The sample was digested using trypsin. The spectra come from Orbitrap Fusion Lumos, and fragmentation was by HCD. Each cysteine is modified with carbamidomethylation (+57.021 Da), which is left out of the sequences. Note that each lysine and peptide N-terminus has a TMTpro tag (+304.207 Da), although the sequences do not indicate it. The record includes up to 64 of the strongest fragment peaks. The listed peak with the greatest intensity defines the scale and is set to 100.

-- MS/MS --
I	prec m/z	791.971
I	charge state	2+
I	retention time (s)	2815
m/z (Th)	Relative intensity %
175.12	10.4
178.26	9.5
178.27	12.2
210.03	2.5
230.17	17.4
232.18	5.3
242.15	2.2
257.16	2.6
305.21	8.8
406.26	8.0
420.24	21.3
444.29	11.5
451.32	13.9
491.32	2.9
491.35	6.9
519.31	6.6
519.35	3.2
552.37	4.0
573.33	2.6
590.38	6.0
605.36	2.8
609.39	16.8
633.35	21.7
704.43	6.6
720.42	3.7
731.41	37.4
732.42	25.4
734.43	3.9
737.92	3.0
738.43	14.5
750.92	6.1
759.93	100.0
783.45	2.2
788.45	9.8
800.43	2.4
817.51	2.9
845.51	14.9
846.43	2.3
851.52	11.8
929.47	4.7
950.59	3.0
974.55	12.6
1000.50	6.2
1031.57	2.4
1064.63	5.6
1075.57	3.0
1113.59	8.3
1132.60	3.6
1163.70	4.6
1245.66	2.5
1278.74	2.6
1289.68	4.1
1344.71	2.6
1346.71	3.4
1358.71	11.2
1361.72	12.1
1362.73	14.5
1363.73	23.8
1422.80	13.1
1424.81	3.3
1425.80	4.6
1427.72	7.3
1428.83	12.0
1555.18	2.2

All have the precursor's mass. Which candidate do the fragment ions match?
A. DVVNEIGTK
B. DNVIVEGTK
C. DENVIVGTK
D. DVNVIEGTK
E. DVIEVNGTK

Answer D: DVNVIEGTK. Matches among the b and y ions: 12 for A, 12 for B, 8 for C, 15 for D and 10 for E.

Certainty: high
Fragment ions: 451.32: y1, 552.37: y2, 609.39: y3, 738.43: y4, 851.52: y5, 950.59: y6, 1064.63: y7, 1163.70: y8, 420.24: b1, 519.31: b2, 633.35: b3, 732.42: b4, 845.51: b5, 974.55: b6, 1031.57: b7, 720.42: y4-H2O, 491.32: a2, 605.36: a3, 704.43: a4, 817.51: a5, 783.45: precursor-NH3++, 305.21: intact tag